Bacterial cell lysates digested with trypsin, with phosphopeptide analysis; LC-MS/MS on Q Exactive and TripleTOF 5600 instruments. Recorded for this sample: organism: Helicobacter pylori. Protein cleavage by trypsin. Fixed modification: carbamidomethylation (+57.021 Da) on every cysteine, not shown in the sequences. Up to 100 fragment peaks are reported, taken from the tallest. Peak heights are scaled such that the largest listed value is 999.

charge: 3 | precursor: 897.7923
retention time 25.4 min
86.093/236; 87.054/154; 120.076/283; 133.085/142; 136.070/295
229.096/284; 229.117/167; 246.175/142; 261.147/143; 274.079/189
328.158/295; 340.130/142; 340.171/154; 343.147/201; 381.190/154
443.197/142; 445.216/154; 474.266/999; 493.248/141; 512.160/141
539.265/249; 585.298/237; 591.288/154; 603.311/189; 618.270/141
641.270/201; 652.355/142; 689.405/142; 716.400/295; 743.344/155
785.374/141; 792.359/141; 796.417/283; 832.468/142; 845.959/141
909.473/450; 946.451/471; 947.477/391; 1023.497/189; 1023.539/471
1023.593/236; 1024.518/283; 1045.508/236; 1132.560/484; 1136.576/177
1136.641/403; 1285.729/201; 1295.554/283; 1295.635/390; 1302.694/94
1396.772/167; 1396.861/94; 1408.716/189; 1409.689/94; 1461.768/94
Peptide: NIEKPVLDNIFLYSVDDLEPMVK [90%]
Modifications: none | Calculated mass: 2690.3877 Da | Error: -12.1 ppm | Intensity explained: 37% | Backbone bonds with an ion: 10 of 22 | Species: Helicobacter pylori | Neutral mass: 2690.355 Da | Order taken from the database: N1-N9, P20-K23
Annotation: 87.054 a1; 474.266 y4; 585.298 y5-18; 603.311 y5; 716.400 y6; 946.451 y8; 1023.539 b9; 1045.508 y9; 1132.560 y10; 1136.641 b10; 1295.635 y11; 1396.772 b12; 1408.716 y12